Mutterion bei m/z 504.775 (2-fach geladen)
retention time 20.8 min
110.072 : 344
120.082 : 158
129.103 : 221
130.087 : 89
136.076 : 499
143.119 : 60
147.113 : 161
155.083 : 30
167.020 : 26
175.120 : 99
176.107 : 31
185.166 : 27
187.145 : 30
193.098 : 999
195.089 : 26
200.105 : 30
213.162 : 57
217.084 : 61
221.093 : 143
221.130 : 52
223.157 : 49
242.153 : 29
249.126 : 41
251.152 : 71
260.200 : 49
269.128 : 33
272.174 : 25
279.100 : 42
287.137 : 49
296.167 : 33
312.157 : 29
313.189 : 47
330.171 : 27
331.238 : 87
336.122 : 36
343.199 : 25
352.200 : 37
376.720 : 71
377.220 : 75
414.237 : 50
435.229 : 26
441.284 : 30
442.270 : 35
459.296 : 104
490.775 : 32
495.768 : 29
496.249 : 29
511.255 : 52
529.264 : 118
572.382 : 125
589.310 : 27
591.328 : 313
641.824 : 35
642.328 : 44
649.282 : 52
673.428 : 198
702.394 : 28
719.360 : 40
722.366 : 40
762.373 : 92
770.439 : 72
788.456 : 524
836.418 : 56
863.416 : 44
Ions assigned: {"147.113": "y1", "260.200": "y2", "331.238": "y3", "459.296": "y4", "572.382": "y5", "673.428": "y6", "788.456": "y7", "221.093": "b2", "336.122": "b3", "129.103": "y1-H2O", "130.087": "y1-NH3", "441.284": "y4-H2O", "442.270": "y4-NH3", "770.439": "y7-H2O", "193.098": "a2", "495.768": "parent-H2O^2", "200.105": "internal QA", "217.084": "internal DT", "242.153": "internal IQ", "279.100": "internal YD", "312.157": "internal DTI-H2O", "313.189": "internal IQA", "330.171": "internal DTI", "343.199": "internal TIQ", "414.237": "internal TIQA", "136.076": "imm. Y"}
Sequence: GYDTIQAIK (confident, 99%)
Bond coverage: 7 of 8
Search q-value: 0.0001
Order not fixed by the main ion series: G1-Y2

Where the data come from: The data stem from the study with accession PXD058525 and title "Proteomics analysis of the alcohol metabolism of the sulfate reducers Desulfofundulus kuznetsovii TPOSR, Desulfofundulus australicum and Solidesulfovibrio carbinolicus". Sample details: material: cells; genotype: wild type; treatment: electron donor: methanol; dose: 20 mM; medium: sulfate basal medium with cobalt and vitamin B12; time: mid-exponential phase. Peptides were produced with trypsin as the protease. Mass spectrometer Orbitrap Exploris 480, fragmentation HCD.